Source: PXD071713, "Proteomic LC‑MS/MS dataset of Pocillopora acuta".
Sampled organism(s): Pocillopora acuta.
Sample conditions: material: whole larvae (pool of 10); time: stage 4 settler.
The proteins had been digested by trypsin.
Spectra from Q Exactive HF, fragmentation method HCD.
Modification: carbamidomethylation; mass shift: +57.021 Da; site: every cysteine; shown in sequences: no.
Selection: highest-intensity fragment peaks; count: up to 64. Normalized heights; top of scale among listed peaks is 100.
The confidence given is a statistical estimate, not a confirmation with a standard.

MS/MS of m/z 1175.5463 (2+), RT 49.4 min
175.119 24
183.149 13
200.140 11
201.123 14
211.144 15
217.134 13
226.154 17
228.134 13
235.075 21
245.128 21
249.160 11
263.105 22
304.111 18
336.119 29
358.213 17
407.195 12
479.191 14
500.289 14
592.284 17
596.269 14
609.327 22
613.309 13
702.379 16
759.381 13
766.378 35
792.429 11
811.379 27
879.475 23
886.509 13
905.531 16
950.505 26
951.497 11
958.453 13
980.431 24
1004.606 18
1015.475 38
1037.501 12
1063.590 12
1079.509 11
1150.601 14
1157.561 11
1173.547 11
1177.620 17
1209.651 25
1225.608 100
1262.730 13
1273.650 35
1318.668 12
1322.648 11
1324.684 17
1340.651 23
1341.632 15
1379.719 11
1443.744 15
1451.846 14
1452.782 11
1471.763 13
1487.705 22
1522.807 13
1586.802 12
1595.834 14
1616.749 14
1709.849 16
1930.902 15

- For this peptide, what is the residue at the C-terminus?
  Lysine, K.

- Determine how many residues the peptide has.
  Number of residues: 21.

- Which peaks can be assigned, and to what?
  y5 at 596.27, y7 +GL at 766.38, y8 +L at 879.48, y9 +A at 950.51, y10 +L at 1063.59, y11 +N at 1177.62, y12 +F at 1324.68, y13 +F at 1471.76, y14 +N(+0.98) at 1586.80, y17++ +EEA at 958.45, b3 +YGD at 336.12, y7-CH4SO at 702.38

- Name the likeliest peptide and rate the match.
  YGDVEEAN(+0.98)FFNLALGLM(+15.99)QSSK - very strong, 98%

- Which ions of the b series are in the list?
  b3.

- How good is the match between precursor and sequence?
  Theoretical m/z = 1175.5490, thus error = -2.3 ppm.